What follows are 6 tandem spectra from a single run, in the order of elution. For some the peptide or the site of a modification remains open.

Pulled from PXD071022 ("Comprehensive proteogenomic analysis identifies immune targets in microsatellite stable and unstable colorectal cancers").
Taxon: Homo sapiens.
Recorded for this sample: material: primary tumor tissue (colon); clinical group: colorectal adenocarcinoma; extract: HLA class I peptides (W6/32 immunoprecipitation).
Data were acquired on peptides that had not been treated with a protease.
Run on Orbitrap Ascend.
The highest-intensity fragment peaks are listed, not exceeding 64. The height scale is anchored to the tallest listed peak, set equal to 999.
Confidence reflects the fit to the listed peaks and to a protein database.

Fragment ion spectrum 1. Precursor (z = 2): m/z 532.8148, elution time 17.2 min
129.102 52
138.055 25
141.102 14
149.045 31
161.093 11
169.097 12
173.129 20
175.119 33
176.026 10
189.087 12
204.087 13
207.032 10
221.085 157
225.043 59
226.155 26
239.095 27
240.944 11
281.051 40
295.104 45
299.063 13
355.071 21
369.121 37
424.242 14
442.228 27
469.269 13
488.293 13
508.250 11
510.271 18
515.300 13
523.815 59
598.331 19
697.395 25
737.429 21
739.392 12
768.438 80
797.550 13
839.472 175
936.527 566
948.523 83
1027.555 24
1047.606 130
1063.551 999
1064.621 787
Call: KPAILTHER
Probability: 0.70
Annotated peaks:
  1064.621 parent
  936.527 y8
  839.472 y7
  768.438 y6
  175.119 y1
  226.155 b2

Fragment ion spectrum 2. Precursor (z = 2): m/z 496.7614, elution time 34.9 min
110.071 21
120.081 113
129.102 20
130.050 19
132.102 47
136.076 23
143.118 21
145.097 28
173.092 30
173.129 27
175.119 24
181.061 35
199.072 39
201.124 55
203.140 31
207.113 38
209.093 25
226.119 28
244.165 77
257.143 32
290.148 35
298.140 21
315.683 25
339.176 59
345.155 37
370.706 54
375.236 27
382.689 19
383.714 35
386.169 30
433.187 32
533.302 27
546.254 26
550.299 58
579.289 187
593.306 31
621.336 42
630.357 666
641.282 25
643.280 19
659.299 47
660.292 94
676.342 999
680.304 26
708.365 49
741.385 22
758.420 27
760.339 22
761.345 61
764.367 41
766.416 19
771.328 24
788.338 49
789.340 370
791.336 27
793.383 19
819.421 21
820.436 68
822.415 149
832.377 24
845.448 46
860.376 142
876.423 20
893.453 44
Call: FSQPGTISR
Probability: 0.98
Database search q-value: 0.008 | Protein's organism: Homo sapiens
Annotated peaks:
  630.357 y6
  120.081 Imm-F
  370.706 y7-18(2+)
  845.448 y8
  207.113 a2
  345.155 b3-18
  758.420 y7
  533.302 y5
  375.236 y3
  315.683 y6(2+)
  175.119 y1
  741.385 y7-17

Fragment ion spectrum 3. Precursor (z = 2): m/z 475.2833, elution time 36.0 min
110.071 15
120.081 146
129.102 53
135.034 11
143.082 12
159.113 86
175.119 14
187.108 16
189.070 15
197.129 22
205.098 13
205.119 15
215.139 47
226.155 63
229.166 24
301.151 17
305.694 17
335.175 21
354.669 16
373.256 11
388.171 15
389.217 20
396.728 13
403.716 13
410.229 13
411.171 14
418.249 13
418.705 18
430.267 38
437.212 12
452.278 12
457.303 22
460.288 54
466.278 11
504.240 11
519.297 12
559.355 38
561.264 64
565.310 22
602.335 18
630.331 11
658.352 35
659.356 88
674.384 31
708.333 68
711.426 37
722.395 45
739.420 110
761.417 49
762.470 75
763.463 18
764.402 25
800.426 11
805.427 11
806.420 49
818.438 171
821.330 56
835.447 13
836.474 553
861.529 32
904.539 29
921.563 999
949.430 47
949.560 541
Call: no reliable match

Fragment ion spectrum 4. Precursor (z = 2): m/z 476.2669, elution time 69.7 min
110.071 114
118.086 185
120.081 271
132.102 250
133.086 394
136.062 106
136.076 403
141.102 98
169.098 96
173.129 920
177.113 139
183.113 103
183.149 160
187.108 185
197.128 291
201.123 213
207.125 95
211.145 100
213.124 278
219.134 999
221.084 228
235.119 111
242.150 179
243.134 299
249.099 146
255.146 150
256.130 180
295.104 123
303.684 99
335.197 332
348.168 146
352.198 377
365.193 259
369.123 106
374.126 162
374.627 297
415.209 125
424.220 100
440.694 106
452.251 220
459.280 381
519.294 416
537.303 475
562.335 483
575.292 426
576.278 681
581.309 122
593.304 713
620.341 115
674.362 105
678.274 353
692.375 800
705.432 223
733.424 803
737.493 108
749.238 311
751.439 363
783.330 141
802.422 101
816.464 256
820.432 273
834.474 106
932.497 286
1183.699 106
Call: QHVIDVQI
Probability: 0.85
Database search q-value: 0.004 | Protein's organism: Homo sapiens
Annotated peaks:
  692.375 b6
  593.304 b5
  576.278 b5-17
  575.292 b5-18
  243.134 y2-17
  820.432 b7
  365.193 b3
  132.102 y1
  242.150 y2-18
  249.099 b2-17
  348.168 b3-17
  110.071 Imm-H
  674.362 b6-18
  802.422 b7-18

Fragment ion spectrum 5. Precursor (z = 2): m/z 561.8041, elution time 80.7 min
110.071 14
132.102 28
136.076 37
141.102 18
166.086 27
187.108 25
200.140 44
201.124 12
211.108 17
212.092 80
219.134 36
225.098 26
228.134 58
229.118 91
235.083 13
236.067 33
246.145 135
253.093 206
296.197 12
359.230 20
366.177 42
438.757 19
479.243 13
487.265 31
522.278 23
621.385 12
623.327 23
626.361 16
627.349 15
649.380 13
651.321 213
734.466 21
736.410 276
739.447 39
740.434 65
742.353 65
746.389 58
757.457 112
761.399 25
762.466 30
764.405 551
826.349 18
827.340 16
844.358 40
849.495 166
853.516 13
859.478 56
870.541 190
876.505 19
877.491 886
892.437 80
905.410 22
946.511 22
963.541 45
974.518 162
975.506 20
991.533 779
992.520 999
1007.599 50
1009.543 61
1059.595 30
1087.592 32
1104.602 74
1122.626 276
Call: unknown
Several fragments fit a peptide of similar m/z: DHIREILNI, charge 2, m/z 561.82; its peaks: y1 132.102, y2 246.145, b2 253.093, y3 359.230, b3 366.177, b4 522.278, b5 651.321, y6 757.457, b6 764.405, y7 870.541, b7 877.491, b8 991.533, y8 1007.599

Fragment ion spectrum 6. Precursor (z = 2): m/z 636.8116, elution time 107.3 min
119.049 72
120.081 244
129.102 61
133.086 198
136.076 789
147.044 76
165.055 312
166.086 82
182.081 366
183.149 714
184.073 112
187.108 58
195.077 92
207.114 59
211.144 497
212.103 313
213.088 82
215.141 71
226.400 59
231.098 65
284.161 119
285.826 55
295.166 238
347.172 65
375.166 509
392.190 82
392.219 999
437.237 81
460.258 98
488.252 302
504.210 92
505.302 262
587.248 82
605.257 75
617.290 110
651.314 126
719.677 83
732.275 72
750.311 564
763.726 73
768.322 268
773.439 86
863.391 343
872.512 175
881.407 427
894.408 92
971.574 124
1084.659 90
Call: ETYPNYLPLY
Probability: 0.99
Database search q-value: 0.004 | Protein's organism: Homo sapiens
Annotated peaks:
  392.219 y3
  136.076 Imm-Y
  183.149 internal LP-28
  750.311 b6-18
  375.166 internal YPN
  211.144 internal LP
  881.407 b7
  182.081 y1
  863.391 b7-18
  212.103 internal PN
  488.252 internal PNYL
  768.322 b6
  505.302 y4
  295.166 y2
  213.088 b2-18
  587.248 b5-18
  605.257 b5
  231.098 b2